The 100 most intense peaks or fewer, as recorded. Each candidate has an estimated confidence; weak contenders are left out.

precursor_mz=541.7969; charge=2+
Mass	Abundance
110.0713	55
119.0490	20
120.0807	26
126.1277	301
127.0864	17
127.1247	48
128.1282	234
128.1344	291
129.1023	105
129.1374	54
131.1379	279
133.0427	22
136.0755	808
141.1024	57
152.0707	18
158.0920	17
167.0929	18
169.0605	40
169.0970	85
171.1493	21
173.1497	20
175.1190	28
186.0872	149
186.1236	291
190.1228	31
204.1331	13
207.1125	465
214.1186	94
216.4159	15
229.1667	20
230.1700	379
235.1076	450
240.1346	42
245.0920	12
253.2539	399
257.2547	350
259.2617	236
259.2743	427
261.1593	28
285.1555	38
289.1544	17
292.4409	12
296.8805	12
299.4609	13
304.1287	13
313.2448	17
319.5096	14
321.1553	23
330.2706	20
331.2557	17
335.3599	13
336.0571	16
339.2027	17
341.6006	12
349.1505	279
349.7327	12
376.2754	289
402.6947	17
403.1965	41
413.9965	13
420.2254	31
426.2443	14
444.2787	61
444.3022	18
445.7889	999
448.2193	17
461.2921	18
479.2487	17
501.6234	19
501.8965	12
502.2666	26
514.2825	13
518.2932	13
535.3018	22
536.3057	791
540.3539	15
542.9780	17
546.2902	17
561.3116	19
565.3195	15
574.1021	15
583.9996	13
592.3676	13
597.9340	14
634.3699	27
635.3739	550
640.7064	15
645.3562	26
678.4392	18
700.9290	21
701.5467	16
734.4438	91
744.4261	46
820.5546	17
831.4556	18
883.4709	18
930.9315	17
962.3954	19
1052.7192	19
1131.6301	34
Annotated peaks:
376.2754,y1
536.3057,y2
635.3739,y3
734.4438,y4
235.1076,b2
349.1505,b3
448.2193,b4
518.2932,y2-H2O
831.4556,y5-NH3
207.1125,a2
321.1553,a3
420.2254,a4
158.0920,AN-CO internal
186.0872,AN internal
186.1236,NV-CO internal
214.1186,NV internal
285.1555,ANV internal
133.0427,imm(C(cam))
136.0755,imm(Y)
230.1700,tag ion
126.1277,reporter ion
127.1247,reporter ion
128.1282,reporter ion
128.1344,reporter ion
129.1374,reporter ion
131.1379,reporter ion
Candidate sequences:
1) YANVVC[Carbamidomethyl]K[TMT6plex] (95%)
Modified residues: carbamidomethylation on C6 and a TMT 6/10/11-plex tag on K7 | Elemental formula: C45[13C]4H80N11[15N]O13S | Monoisotopic mass: 1081.5793 Da | Error: -0.1 ppm | Intensity explained: 60% | Backbone bonds with an ion: 5 of 6 | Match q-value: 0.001 | Source protein: Small ribosomal subunit protein uS13 (MGAL_10B015393, A0A8B6G0N3) | Location: 40-46 | Organism: Mytilus galloprovincialis | Measured neutral mass: 1081.579 Da | Residues whose order the peaks leave open: Y1-A2

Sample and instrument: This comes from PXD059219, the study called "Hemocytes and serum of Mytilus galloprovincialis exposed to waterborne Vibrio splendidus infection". The sample originates from Mytilus galloprovincialis. Experimental condition: run type: fraction series; material: hemocytes; tmt mix: 5 control and 5 Vibrio splendidus infected pools; fraction: high pH fraction 4. Digest: trypsin. Source instrument: LTQ Orbitrap Elite.